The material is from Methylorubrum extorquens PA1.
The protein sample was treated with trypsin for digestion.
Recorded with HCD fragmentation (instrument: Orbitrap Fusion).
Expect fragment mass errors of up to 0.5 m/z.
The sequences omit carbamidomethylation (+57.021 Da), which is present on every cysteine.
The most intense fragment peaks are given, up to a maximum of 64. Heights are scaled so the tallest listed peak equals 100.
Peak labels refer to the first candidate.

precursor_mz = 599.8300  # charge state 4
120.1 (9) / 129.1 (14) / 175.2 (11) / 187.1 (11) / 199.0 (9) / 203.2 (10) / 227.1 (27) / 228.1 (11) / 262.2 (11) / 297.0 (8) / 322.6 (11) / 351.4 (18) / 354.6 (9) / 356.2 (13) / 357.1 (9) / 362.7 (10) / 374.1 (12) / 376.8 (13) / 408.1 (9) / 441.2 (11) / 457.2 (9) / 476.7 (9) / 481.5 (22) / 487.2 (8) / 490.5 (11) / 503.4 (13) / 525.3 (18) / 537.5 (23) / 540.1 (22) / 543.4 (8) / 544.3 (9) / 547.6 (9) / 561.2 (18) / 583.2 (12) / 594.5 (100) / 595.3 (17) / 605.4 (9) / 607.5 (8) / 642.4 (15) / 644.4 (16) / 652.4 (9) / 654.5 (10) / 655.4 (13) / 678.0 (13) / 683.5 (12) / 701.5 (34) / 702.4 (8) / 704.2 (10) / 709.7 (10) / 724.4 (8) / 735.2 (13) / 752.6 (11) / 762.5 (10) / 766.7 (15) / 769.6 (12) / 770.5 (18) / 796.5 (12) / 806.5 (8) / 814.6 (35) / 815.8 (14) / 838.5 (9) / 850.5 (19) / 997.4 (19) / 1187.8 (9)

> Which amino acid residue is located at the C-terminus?
Arginine (R)

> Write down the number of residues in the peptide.
The peptide is 21 residues long.

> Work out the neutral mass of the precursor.
Taking the proton mass 1.00728 off the m/z and then multiplying by 4 gives 2395.291 Da.

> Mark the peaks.
y1 +R: 175.2
y5: 644.4
y6^2 +G: 351.4
y7 +L: 814.6
y8^2 +F: 481.5
y10 +PE: 1187.8
y10^2: 594.5
b3 +VKQ: 356.2
b6 +VEA: 655.4
b7 +N: 769.6
y7-H2O: 796.5
a8: 838.5
y6 or y12^2: 701.5
immonium F: 120.1

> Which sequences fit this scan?
VKQVEANPETLPEFLGPPKFR
ID confidence: very strong, 99%
Not ruled out: none close

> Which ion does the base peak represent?
The signal at m/z 594.5 is annotated y10^2: the last 10 residues (PEFLGPPKFR), charge 2+.

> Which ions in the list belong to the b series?
b3, b6 and b7.

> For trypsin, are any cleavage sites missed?
2 found, after K2 and K19.